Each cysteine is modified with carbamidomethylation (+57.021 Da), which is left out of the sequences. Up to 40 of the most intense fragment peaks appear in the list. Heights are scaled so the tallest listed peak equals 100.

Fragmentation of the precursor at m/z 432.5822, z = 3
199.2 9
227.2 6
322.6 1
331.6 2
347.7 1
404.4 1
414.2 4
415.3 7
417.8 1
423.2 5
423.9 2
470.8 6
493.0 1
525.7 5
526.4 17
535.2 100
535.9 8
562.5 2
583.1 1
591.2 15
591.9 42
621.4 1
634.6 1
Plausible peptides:
- ILEYDEVLR[+10.0083]K[+8.0142] - 80%
Marked peaks:
199.2 a2+
227.2 b2+
470.8 y7++
526.4 y8-H2O++
535.2 y8++
591.9 y9++

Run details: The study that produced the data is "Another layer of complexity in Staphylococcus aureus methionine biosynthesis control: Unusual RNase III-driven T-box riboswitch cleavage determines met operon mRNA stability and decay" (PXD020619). Sampled organism(s): Staphylococcus aureus subsp. aureus str. Newman. Cleavage enzyme: trypsin. Fragments were measured at unit resolution, so match them within 0.5 m/z.